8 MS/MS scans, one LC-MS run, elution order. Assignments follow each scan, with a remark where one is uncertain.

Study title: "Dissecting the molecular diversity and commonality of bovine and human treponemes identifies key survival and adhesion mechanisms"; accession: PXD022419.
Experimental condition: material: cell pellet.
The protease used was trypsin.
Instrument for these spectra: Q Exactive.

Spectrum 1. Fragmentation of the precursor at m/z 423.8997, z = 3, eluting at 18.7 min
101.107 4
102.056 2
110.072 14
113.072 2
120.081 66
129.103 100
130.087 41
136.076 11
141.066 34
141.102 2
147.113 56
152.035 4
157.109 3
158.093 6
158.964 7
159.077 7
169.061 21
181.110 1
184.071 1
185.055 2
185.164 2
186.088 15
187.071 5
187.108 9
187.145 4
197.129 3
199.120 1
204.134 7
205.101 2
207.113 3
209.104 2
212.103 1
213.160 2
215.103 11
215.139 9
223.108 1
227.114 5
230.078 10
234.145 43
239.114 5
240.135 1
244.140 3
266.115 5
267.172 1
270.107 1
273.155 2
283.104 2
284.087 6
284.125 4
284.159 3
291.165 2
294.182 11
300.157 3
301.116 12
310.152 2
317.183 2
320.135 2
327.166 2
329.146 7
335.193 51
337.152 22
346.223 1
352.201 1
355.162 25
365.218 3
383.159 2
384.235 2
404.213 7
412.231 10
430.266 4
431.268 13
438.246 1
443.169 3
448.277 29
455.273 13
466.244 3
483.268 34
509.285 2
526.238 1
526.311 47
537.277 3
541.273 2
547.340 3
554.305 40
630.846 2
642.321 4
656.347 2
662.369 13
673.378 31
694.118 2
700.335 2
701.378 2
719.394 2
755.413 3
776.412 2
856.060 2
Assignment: SKGEIITHAEGK [high]
Annotation:
| m/z | ion |
|---|---|
| 147.113 | y1 |
| 204.134 | y2 |
| 404.213 | y4 |
| 541.273 | y5 |
| 642.321 | y6 |
| 755.413 | y7 |
| 273.155 | b3 |
| 129.103 | y1-18 |
| 130.087 | y1-17 |
| 187.108 | y2-17 |
| 101.107 | imm. K |
| 102.056 | imm. E |
| 110.072 | imm. H |
Probably co-isolated: ANDVITSK/2 at m/z 424.23, with b2 186.088, y2 234.145, b3 301.116, y3 335.193, y4 448.277, y6 662.369, y7 776.412

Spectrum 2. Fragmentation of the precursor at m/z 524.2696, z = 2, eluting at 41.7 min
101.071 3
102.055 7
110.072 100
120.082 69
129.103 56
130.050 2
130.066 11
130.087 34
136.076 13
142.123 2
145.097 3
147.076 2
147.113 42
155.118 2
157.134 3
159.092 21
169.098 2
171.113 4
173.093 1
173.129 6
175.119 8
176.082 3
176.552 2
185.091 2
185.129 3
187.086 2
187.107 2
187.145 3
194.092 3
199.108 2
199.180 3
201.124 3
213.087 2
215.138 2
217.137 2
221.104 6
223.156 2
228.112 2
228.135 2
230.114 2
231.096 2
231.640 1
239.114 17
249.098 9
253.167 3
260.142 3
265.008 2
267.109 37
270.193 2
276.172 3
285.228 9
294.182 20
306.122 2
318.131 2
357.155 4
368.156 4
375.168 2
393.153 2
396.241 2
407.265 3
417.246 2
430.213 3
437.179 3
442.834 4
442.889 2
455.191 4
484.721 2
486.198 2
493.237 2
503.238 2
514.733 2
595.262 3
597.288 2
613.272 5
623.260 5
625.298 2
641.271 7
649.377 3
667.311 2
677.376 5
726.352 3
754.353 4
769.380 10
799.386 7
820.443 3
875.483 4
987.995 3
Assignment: HETSWLFK [very high]
Annotation:
| m/z | ion |
|---|---|
| 147.113 | y1 |
| 294.182 | y2 |
| 407.265 | y3 |
| 267.109 | b2 |
| 368.156 | b3 |
| 455.191 | b4 |
| 641.271 | b5 |
| 754.353 | b6 |
| 129.103 | y1-18 |
| 130.087 | y1-17 |
| 276.172 | y2-18 |
| 249.098 | b2-18 |
| 437.179 | b4-18 |
| 623.260 | b5-18 |
| 239.114 | a2 |
| 613.272 | a5 |
| 213.087 | int ET-18 |
| 231.096 | int ET |
| 318.131 | int ETS |
| 357.155 | int TSW-18 |
| 375.168 | int TSW |
| 102.055 | imm. E |
| 110.072 | imm. H |
| 120.082 | imm. F |
| 159.092 | imm. W |

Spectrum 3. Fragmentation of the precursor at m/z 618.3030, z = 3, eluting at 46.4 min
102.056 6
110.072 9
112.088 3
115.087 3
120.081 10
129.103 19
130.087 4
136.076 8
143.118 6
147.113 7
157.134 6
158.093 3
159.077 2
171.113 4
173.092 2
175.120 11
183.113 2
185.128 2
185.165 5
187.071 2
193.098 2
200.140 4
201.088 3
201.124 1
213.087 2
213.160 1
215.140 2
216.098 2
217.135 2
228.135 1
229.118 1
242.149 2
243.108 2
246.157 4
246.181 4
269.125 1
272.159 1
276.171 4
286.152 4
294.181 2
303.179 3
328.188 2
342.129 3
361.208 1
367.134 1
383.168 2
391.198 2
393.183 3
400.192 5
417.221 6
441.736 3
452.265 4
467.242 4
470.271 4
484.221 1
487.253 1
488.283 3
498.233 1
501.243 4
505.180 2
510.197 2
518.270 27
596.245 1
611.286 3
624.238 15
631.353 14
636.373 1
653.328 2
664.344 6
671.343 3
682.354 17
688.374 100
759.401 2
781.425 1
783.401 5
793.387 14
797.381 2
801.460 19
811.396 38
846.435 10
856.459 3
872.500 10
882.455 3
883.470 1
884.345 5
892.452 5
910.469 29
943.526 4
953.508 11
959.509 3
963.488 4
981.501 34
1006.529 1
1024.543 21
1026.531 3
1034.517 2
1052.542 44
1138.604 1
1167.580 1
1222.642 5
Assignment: DAAHDGGPYIGYFKDVK [high]
Annotation:
| m/z | ion |
|---|---|
| 147.113 | y1 |
| 246.181 | y2 |
| 361.208 | y3 |
| 636.373 | y5 |
| 856.459 | y7 |
| 187.071 | b2 |
| 510.197 | b5 |
| 624.238 | b7 |
| 129.103 | y1-18 |
| 130.087 | y1-17 |
| 781.425 | y6-18 |
| 159.077 | a2 |
| 596.245 | a7 |
| 110.072 | imm. H |
| 120.081 | imm. F |
| 136.076 | imm. Y |
Probably co-isolated: EAIRPDEVAAIGITNQR/3 at m/z 618.34, with y1 175.120, b2 201.088, y2 303.179, y3 417.221, b4 470.271, y4 518.270, y5 631.353, b6 682.354, y6 688.374, y7 801.460, b7 811.396, y8 872.500, b8 910.469, b9 981.501, b10 1052.542, b12 1222.642

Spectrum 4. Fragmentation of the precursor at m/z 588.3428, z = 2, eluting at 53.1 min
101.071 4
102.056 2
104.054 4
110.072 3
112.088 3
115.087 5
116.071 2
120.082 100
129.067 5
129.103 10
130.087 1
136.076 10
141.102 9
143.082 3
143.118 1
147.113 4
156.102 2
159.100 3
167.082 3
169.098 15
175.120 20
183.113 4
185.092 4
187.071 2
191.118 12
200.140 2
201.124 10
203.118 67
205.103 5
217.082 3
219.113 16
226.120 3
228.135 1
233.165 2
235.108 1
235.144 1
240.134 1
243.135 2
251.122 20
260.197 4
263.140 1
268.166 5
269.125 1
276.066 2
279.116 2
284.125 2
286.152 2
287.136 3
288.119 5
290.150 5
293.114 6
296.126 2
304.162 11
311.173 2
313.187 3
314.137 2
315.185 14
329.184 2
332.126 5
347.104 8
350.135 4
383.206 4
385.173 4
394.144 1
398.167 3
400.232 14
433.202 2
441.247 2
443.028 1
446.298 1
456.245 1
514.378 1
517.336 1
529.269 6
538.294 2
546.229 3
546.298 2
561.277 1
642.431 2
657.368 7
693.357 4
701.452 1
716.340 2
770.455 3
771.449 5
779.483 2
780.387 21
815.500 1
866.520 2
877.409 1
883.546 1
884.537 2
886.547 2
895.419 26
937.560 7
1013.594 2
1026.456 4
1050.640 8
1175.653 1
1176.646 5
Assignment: FAAANIAASVIK [very high]
Annotation:
| m/z | ion |
|---|---|
| 147.113 | y1 |
| 260.197 | y2 |
| 446.298 | y4 |
| 517.336 | y5 |
| 701.452 | y7 |
| 815.500 | y8 |
| 219.113 | b2 |
| 290.150 | b3 |
| 129.103 | y1-18 |
| 130.087 | y1-17 |
| 191.118 | a2 |
| 329.184 | int AASV |
| 120.082 | imm. F |
Probably co-isolated: KAC[+57.0215]DALGADPAVYELLKEPQR/4 at m/z 586.81, with y1 175.120, b2 200.140, y3 400.232, y5 657.368, b7 716.340, y6 770.455

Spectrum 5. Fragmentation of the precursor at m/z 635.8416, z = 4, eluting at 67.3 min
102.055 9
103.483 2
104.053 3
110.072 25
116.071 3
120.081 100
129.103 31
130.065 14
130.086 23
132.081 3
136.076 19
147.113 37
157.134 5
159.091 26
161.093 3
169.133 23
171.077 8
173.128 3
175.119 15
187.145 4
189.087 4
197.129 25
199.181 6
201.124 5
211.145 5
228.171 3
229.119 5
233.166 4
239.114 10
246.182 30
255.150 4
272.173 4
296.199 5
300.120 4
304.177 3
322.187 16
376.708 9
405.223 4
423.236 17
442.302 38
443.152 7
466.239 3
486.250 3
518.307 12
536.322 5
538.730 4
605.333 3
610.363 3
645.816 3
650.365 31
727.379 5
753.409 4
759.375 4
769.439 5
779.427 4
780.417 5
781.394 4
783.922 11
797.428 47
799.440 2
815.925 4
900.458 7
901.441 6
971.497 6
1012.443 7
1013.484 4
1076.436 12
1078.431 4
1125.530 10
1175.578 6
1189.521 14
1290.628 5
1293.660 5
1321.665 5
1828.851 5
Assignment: AIHTLNFILDEM[+15.9949]DRNWLPVVK [very high]
Annotation:
| m/z | ion |
|---|---|
| 147.113 | y1 |
| 246.182 | y2 |
| 173.128 | y3(2+) |
| 442.302 | y4 |
| 759.375 | y12(2+) |
| 815.925 | y13(2+) |
| 322.187 | b3 |
| 423.236 | b4 |
| 536.322 | b5 |
| 650.365 | b6 |
| 797.428 | b7 |
| 900.458 | b15(2+) |
| 129.103 | y1-18 |
| 130.086 | y1-17 |
| 228.171 | y2-18 |
| 727.379 | y12-64(2+) |
| 783.922 | y13-64(2+) |
| 304.177 | b3-18 |
| 405.223 | b4-18 |
| 518.307 | b5-18 |
| 779.427 | b7-18 |
| 780.417 | b7-17 |
| 157.134 | a2 |
| 769.439 | a7 |
| 169.133 | int PV-28 |
| 197.129 | int PV |
| 201.124 | int LD-28 |
| 211.145 | int LP |
| 229.119 | int LD |
| 239.114 | int HT |
| 296.199 | int PVV |
| 466.239 | int HTLN |
| 102.055 | imm. E |
| 104.053 | imm. M |
| 110.072 | imm. H |
| 120.081 | imm. F |
| 159.091 | imm. W |

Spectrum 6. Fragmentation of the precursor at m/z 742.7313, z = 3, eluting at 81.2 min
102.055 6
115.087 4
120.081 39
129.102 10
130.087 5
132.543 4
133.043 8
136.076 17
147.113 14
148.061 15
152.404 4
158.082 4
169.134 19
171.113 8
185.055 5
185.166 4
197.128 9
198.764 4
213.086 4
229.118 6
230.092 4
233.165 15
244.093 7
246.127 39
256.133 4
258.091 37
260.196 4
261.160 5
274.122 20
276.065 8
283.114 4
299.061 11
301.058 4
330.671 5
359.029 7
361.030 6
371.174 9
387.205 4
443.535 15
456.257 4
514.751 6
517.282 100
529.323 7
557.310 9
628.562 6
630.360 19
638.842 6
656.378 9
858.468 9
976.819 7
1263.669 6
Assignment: C[+57.0215]ILGLVC[+57.0215]DPVAGLVEIPC[+57.0215]IK [high]
Annotation:
| m/z | ion |
|---|---|
| 147.113 | y1 |
| 260.196 | y2 |
| 517.282 | y4 |
| 630.360 | y5 |
| 858.468 | y7 |
| 274.122 | b2 |
| 387.205 | b3 |
| 557.310 | b5 |
| 656.378 | b6 |
| 129.102 | y1-18 |
| 130.087 | y1-17 |
| 133.043 | a1 |
| 246.127 | a2 |
| 169.134 | int PV-28 |
| 171.113 | int LG |
| 197.128 | int PV |
| 213.086 | int DP |
| 229.118 | int VE |
| 258.091 | int PC[+57.0215] |
| 276.065 | int C[+57.0215]D |
| 371.174 | int IPC[+57.0215] |
| 102.055 | imm. E |

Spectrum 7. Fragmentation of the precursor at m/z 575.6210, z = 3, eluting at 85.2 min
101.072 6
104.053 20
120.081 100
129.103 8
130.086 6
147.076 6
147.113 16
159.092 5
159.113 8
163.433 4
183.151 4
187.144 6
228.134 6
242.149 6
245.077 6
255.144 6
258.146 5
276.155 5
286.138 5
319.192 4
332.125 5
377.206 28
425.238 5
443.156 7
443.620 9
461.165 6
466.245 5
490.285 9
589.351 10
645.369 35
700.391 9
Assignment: EDFSVADMLQVLTEK [high]
Annotation:
| m/z | ion |
|---|---|
| 147.113 | y1 |
| 276.155 | y2 |
| 377.206 | y3 |
| 490.285 | y4 |
| 589.351 | y5 |
| 245.077 | b2 |
| 129.103 | y1-18 |
| 130.086 | y1-17 |
| 258.146 | y2-18 |
| 700.391 | y6-17 |
| 461.165 | b4-18 |
| 228.134 | int QV |
| 242.149 | int LQ |
| 286.138 | int VAD |
| 101.072 | imm. Q |
| 104.053 | imm. M |
| 120.081 | imm. F |

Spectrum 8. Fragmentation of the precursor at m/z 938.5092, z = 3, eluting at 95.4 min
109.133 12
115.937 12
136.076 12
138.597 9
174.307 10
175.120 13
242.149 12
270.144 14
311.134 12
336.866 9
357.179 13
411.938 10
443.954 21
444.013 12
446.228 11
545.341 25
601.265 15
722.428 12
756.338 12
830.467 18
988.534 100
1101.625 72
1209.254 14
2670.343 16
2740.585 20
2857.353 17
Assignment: TSVSAPVTMGDVIIQNVLGTGIDIVASR [low]
Annotation:
| m/z | ion |
|---|---|
| 175.120 | y1 |
| 545.341 | y5 |
| 830.467 | y8 |
| 988.534 | y10 |
| 1101.625 | y11 |
| 446.228 | b5 |
| 270.144 | b3-18 |
| 357.179 | b4-18 |
| 242.149 | int IQ |
| 601.265 | int PVTMGD |